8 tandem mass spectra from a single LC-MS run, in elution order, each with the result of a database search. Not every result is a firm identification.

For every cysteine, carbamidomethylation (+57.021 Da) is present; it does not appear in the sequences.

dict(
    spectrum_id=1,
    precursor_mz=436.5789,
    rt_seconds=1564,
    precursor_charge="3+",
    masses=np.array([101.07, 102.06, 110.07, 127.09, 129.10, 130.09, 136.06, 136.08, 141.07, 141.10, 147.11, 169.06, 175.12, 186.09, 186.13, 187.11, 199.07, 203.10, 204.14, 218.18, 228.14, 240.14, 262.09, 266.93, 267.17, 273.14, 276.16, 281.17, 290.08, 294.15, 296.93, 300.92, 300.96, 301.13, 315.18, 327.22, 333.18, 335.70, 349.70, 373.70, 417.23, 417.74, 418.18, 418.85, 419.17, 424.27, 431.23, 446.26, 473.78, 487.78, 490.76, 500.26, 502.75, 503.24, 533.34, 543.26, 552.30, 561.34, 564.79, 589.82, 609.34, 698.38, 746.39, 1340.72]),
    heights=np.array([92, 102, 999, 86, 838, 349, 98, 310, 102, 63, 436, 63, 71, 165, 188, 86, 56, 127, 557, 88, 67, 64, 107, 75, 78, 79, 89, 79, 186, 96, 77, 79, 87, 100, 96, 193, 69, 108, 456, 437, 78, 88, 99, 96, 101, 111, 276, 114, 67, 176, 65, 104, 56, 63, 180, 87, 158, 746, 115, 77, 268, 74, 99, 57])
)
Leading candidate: RGIPHHYLEGK with an M+1 precursor (0.99)
Formula: C59H91N19O15
Protein match: Ornithine carbamoyltransferase (argF, A0AAW8R9Z6)
Protein's organism: Carnobacterium divergens
Observed mass: 1306.715 Da (M+1 peak)
Assigned peaks:
147.11	y(1)
204.14	y(2)
333.18	y(3)
446.26	y(4)
609.34	y(5)
746.39	y(6)
373.70	y(6)^2
490.76	y(8)^2
327.22	b(3)
424.27	b(4)
561.34	b(5)
281.17	b(5)^2
349.70	b(6)^2
431.23	b(7)^2
487.78	b(8)^2
552.30	b(9)^2
129.10	y(1)-18
130.09	y(1)-17
186.13	y(2)-18
187.11	y(2)-17
533.34	a(5)
273.14	internal HY-28
301.13	internal HY
543.26	internal HYLE
102.06	imm. E
110.07	imm. H
136.08	imm. Y

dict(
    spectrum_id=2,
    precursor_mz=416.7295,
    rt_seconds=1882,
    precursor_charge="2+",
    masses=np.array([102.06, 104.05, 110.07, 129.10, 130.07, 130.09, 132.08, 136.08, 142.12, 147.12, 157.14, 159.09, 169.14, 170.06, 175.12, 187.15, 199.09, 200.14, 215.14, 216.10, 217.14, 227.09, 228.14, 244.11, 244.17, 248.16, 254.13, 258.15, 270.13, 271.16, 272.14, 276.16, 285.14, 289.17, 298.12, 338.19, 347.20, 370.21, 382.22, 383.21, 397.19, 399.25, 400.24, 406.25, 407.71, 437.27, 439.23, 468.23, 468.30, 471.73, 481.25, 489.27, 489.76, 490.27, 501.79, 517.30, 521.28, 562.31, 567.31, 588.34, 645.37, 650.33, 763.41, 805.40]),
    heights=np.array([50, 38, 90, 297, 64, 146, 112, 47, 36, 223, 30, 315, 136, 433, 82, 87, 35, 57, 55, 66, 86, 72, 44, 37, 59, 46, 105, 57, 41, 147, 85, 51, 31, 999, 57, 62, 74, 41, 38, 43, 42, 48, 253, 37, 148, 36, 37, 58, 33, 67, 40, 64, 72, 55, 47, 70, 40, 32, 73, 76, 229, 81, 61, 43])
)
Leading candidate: WGAVAAEK with an M+1 precursor (0.99)
Formula: C38H58N10O11
Observed mass: 831.444 Da (M+1 peak)
Assigned peaks:
147.12	y(1)
276.16	y(2)
347.20	y(3)
517.30	y(5)
588.34	y(6)
645.37	y(7)
244.11	b(2)
129.10	y(1)-18
130.09	y(1)-17
258.15	y(2)-18
407.71	p-17^2
228.14	internal GAV
102.06	imm. E
159.09	imm. W

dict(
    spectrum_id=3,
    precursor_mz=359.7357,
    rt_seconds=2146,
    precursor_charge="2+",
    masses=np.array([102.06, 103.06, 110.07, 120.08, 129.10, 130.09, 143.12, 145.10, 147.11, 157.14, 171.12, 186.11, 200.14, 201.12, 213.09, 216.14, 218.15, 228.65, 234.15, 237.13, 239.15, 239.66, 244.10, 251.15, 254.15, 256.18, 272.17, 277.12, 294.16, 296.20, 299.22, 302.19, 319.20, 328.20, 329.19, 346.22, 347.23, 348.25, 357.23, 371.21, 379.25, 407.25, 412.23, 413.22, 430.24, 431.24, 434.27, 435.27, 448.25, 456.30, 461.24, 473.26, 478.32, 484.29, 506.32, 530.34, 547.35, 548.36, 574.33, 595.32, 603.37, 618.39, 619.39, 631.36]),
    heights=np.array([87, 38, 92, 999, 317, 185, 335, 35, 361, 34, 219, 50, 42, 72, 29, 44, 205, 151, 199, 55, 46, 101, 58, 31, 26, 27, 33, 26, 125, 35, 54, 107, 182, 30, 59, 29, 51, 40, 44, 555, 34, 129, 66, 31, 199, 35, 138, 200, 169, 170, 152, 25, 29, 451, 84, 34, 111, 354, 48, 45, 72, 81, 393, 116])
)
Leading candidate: VAISLSK with an M+1 precursor (0.99)
Formula: C32H60N8O10
Observed mass: 717.457 Da (M+1 peak)
Assigned peaks:
147.11	y(1)
234.15	y(2)
347.23	y(3)
434.27	y(4)
547.35	y(5)
618.39	y(6)
171.12	b(2)
129.10	y(1)-18
130.09	y(1)-17
216.14	y(2)-18
143.12	a(2)
254.15	internal AIS-18
272.17	internal AIS
548.36	y(5) iso1
619.39	y(6) iso1

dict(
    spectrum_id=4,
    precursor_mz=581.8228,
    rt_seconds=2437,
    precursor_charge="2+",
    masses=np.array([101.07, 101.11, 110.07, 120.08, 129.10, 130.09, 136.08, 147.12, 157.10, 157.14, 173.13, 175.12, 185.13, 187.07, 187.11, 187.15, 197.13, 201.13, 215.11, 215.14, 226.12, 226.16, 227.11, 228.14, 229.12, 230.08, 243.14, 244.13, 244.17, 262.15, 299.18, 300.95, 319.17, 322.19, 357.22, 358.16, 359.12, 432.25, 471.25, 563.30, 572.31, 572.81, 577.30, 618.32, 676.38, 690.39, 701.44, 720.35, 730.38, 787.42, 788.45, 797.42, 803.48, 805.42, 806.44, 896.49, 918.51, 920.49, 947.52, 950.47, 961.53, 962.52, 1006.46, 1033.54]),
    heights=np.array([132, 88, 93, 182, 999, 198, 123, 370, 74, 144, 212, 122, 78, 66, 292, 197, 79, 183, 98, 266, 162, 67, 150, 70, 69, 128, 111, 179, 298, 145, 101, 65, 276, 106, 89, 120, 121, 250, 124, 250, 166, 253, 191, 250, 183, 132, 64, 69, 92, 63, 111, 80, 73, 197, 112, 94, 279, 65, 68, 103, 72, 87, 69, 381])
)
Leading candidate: KDIEIMLGDK with an M+1 precursor (0.99)
Formula: C50H88N12O17S
Protein match: GTPase Era (era, A0AAW8RC94)
Protein's organism: Carnobacterium divergens
Observed mass: 1161.631 Da (M+1 peak)
Assigned peaks:
147.12	y(1)
319.17	y(3)
432.25	y(4)
563.30	y(5)
676.38	y(6)
805.42	y(7)
918.51	y(8)
1033.54	y(9)
244.13	b(2)
357.22	b(3)
129.10	y(1)-18
130.09	y(1)-17
787.42	y(7)-18
226.12	b(2)-18
227.11	b(2)-17
101.11	a(1)
572.31	p-18^2
572.81	p-17^2
471.25	internal DIEI

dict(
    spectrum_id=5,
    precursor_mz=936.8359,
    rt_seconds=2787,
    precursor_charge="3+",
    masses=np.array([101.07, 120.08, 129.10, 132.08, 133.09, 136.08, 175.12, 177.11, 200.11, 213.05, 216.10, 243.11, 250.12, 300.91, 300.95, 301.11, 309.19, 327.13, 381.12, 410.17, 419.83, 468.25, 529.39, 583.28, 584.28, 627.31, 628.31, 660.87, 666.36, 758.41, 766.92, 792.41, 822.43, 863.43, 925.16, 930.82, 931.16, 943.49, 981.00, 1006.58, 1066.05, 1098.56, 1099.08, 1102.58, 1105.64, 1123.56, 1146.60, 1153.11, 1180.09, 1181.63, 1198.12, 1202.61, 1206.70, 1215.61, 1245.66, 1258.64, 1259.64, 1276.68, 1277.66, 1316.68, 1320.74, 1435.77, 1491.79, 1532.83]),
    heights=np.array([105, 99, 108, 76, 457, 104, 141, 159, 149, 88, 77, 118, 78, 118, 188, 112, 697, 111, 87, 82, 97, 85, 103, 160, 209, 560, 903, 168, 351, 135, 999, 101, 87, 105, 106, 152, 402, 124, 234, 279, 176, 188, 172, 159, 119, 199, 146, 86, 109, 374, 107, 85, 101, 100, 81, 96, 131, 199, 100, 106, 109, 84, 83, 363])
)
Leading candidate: QATIAKPTYSSQPN(+0.98)NTVTNFDILKR (0.90)
Formula: C123H198N34O41
Protein match: Cell cycle protein GpsB (gpsB, A0A2R8A0F2)
Protein's organism: Carnobacterium divergens
Observed mass: 2807.486 Da
Assigned peaks:
175.12	y(1)
529.39	y(4)
1006.58	y(8)
1105.64	y(9)
1206.70	y(10)
1320.74	y(11)
660.87	y(11)^2
1435.77	y(12)
1532.83	y(13)
766.92	y(13)^2
1098.56	y(19)^2
1198.12	y(21)^2
200.11	b(2)
1276.68	b(12)
758.41	y(13)-17^2
822.43	y(14)-17^2
1245.66	y(22)-18^2
468.25	b(5)-17
1258.64	b(12)-18
1259.64	b(12)-17
943.49	b(18)-18^2
101.07	a(1)
930.82	p-18^3
931.16	p-17^3
327.13	internal PN(+0.98)N
120.08	imm. F
136.08	imm. Y

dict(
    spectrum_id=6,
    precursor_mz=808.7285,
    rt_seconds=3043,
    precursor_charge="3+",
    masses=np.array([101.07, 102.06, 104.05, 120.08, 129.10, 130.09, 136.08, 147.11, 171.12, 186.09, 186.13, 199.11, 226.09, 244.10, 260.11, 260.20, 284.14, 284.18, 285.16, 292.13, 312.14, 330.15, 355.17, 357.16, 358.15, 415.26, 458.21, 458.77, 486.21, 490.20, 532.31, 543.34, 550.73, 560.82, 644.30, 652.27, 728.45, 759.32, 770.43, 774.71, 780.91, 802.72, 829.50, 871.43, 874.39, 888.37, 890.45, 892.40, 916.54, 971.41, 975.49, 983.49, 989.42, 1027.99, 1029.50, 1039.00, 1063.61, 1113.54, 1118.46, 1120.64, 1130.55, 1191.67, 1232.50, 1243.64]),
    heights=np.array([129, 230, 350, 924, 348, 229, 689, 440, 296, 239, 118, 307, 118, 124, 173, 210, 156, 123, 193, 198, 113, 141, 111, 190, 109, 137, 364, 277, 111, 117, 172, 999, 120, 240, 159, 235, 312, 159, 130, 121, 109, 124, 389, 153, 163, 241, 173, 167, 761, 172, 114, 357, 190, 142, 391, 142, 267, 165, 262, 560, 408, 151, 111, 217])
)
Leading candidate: TPMQWDETENAGFSTGKPWLK with an M+1 precursor (0.80); or PTMQWDETENAGFSTGKPWLK with an M+1 precursor (0.20)
Observed mass: 2423.164 Da (M+1 peak)
Assigned peaks, assuming the first:
147.11	y(1)
260.20	y(2)
543.34	y(4)
728.45	y(6)
829.50	y(7)
415.26	y(7)^2
916.54	y(8)
458.77	y(8)^2
1063.61	y(9)
532.31	y(9)^2
1120.64	y(10)
560.82	y(10)^2
1191.67	y(11)
890.45	y(16)^2
983.49	y(17)^2
774.71	y(20)^3
199.11	b(2)
330.15	b(3)
458.21	b(4)
644.30	b(5)
888.37	b(7)
989.42	b(8)
1118.46	b(9)
1232.50	b(10)
129.10	y(1)-18
130.09	y(1)-17
1039.00	y(18)-17^2
312.14	b(3)-18
971.41	b(8)-18
171.12	a(2)
802.72	p-17^3
186.09	internal NA
186.13	internal GK
226.09	internal EN-18
244.10	internal EN
260.11	internal MQ
284.14	internal PW
292.13	internal GFS
357.16	internal PMQ
101.07	imm. Q
102.06	imm. E
104.05	imm. M
120.08	imm. F

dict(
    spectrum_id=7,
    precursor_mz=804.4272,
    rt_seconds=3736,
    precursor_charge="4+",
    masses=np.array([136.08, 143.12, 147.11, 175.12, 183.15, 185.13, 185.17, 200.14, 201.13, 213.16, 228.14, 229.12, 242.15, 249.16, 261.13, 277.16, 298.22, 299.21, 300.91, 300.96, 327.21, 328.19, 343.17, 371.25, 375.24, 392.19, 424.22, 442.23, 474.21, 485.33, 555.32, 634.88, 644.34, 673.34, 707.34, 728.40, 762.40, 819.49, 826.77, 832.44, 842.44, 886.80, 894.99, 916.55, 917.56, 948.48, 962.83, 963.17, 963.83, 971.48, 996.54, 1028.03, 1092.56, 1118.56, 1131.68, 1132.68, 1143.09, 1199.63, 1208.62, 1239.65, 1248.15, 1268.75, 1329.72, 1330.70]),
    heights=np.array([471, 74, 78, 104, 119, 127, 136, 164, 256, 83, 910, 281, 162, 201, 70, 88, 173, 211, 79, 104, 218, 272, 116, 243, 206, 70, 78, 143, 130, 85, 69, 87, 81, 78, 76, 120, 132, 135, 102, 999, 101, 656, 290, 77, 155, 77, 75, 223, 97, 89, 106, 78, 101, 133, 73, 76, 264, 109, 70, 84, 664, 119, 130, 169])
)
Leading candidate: GGIVDIYPLTEEHPIRVDLFDTEIDSLR with an M+2 precursor (0.90)
Formula: C144H226N36O47
Protein match: Transcription-repair-coupling factor (mfd, A0AAW8R9C1)
Protein's organism: Carnobacterium divergens
Observed mass: 3213.680 Da (M+2 peak)
Assigned peaks:
175.12	y(1)
375.24	y(3)
948.48	y(8)
1208.62	y(10)
894.99	y(15)^2
1028.03	y(17)^2
1092.56	y(18)^2
1143.09	y(19)^2
762.40	y(19)^3
1199.63	y(20)^2
1248.15	y(21)^2
832.44	y(21)^3
886.80	y(22)^3
962.83	y(24)^3
228.14	b(3)
327.21	b(4)
442.23	b(5)
555.32	b(6)
1239.65	y(21)-17^2
424.22	b(5)-18
200.14	a(3)
299.21	a(4)
185.17	internal IV-28
201.13	internal SL
213.16	internal IV
229.12	internal DI
249.16	internal IY-28
261.13	internal YP
277.16	internal IY
328.19	internal IVD
392.19	internal DIY
707.34	internal PLTEEH
136.08	imm. Y

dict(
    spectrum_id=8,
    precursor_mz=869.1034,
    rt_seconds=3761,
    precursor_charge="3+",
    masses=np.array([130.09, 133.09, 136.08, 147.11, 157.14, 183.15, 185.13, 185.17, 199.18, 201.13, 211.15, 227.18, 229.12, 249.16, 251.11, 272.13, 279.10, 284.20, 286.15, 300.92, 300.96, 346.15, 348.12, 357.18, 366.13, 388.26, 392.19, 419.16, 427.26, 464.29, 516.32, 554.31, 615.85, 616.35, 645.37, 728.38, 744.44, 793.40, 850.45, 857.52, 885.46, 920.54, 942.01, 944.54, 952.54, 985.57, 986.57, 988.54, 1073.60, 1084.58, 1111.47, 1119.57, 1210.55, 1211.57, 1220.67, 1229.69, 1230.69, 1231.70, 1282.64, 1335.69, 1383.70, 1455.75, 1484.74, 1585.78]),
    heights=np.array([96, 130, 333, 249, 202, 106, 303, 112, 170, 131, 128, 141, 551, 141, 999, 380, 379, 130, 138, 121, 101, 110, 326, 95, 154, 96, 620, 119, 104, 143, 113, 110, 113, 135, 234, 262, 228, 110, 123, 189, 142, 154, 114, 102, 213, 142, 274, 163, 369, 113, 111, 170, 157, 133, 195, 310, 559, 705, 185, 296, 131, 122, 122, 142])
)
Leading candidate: DYSAGEVIALTTTYMNSSHVAFVK with an M+1 precursor (0.99)
Formula: C116H178N28O38S
Protein match: GTP diphosphokinase (CKN69_09615, A0A2R8A0M7)
Protein's organism: Carnobacterium divergens
Observed mass: 2604.288 Da (M+1 peak)
Assigned peaks:
147.11	y(1)
464.29	y(4)
988.54	y(9)
1119.57	y(10)
1282.64	y(11)
1383.70	y(12)
1484.74	y(13)
1585.78	y(14)
793.40	y(14)^2
885.46	y(16)^2
942.01	y(17)^2
1084.58	y(20)^2
279.10	b(2)
366.13	b(3)
130.09	y(1)-17
348.12	b(3)-18
419.16	b(4)-18
251.11	a(2)
284.20	internal VIA
286.15	internal GEV
357.18	internal AGEV
136.08	imm. Y

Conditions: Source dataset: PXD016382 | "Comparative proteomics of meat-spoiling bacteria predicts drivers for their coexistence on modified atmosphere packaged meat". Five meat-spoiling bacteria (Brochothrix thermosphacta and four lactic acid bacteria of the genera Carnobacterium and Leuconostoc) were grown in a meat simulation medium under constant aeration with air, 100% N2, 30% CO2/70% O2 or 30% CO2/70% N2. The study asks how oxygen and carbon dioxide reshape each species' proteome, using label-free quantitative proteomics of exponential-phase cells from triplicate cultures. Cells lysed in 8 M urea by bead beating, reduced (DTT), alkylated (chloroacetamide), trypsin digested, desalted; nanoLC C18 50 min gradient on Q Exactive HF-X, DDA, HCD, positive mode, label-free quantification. Conditions of this sample: material: bacterial cells; medium: meat simulation medium; time: exponential growth phase. Proteolysis: trypsin. Run on Q Exactive HF-X, fragmented with HCD.